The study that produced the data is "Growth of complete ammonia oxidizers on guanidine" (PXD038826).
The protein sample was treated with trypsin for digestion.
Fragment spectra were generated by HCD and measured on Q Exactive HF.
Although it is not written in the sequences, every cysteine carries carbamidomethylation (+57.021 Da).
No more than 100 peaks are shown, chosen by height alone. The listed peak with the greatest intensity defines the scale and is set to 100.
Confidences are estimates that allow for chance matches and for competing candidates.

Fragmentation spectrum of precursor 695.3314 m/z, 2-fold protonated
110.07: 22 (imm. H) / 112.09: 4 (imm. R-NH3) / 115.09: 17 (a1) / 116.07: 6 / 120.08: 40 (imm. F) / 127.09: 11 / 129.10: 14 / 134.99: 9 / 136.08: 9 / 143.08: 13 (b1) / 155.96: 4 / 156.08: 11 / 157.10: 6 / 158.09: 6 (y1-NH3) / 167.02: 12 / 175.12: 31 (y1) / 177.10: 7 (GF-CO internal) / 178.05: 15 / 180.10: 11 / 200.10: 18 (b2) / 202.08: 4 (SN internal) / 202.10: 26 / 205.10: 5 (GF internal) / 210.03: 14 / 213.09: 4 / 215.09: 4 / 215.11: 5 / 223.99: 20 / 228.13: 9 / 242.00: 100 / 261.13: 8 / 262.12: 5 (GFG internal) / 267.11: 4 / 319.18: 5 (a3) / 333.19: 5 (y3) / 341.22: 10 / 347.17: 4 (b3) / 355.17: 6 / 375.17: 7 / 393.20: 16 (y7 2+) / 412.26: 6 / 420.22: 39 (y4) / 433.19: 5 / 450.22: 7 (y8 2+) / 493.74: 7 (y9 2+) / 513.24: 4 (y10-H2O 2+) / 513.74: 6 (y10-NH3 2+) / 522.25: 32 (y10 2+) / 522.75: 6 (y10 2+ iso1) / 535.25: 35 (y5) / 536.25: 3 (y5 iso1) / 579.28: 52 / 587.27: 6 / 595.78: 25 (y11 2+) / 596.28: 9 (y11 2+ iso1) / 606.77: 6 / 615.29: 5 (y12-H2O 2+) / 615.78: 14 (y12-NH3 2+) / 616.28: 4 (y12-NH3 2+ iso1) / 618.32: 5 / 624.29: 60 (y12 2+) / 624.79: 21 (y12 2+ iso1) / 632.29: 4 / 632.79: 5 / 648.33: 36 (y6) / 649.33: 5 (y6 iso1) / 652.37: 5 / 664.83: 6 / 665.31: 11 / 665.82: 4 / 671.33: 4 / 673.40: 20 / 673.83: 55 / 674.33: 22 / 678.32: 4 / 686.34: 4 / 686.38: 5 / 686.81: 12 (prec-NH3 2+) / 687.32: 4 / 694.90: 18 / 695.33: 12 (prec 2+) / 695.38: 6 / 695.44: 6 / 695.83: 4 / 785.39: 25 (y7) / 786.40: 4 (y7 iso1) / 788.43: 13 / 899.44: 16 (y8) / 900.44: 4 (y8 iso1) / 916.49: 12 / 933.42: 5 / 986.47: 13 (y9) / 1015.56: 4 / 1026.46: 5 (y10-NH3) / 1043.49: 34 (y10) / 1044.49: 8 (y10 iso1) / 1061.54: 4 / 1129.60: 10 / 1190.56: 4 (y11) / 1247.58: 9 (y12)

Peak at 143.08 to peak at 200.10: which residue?
The spacing of 57.02 matches glycine (G), whose residue mass is 57.02.

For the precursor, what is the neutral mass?
It is 1388.648 Da, since (m/z − 1.00728) × 2 gives that value.

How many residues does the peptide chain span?
Length: 13 residues.

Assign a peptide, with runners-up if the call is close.
(carb)-VGFGSNHLDSSAR, strong

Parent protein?
Putative NADH-quinone oxidoreductase, subunit G (NITINOP_1111, A0A0S4KUI4), residues 357 to 369.

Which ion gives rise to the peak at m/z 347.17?
The ion observed at m/z 347.17 is b3. It represents the first 3 residues (VGF), charge 1+.